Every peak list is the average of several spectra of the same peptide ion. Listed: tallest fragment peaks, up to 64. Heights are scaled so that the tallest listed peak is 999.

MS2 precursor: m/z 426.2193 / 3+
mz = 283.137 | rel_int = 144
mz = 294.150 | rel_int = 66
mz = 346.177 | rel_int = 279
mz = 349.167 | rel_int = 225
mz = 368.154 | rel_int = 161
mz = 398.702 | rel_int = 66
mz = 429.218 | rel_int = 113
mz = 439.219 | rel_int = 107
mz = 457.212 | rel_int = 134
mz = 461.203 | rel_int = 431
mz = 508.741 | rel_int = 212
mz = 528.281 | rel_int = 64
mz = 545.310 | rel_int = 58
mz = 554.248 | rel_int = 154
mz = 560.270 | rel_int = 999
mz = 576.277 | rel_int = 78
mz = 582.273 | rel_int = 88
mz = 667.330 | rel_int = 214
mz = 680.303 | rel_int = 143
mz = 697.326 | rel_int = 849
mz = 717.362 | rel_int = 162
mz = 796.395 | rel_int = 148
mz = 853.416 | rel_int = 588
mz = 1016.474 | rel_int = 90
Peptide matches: {"LFYGVHVDNGR": 0.99}
Modified residues: none
Theoretical neutral mass: 1275.6360 Da
Bonds covered: 8 of 10
Taxon: Zea mays
Order taken from the database: N9-R11
Matched peaks:
mz = 283.137 | rel_int = 144 | assignment = ?
mz = 294.150 | rel_int = 66 | assignment = int GVH
mz = 346.177 | rel_int = 279 | assignment = y3
mz = 349.167 | rel_int = 225 | assignment = y6++
mz = 368.154 | rel_int = 161 | assignment = int FYG
mz = 398.702 | rel_int = 66 | assignment = y7++
mz = 429.218 | rel_int = 113 | assignment = ?
mz = 439.219 | rel_int = 107 | assignment = ?
mz = 457.212 | rel_int = 134 | assignment = int YGVH
mz = 461.203 | rel_int = 431 | assignment = y4
mz = 508.741 | rel_int = 212 | assignment = y9++
mz = 528.281 | rel_int = 64 | assignment = ?
mz = 545.310 | rel_int = 58 | assignment = ?
mz = 554.248 | rel_int = 154 | assignment = ?
mz = 560.270 | rel_int = 999 | assignment = y5
mz = 576.277 | rel_int = 78 | assignment = ?
mz = 582.273 | rel_int = 88 | assignment = y10++
mz = 667.330 | rel_int = 214 | assignment = ?
mz = 680.303 | rel_int = 143 | assignment = y6-NH3
mz = 697.326 | rel_int = 849 | assignment = y6
mz = 717.362 | rel_int = 162 | assignment = b6
mz = 796.395 | rel_int = 148 | assignment = y7
mz = 853.416 | rel_int = 588 | assignment = y8
mz = 1016.474 | rel_int = 90 | assignment = y9

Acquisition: The specimen is from Zea mays. The experiment used CID for fragmentation.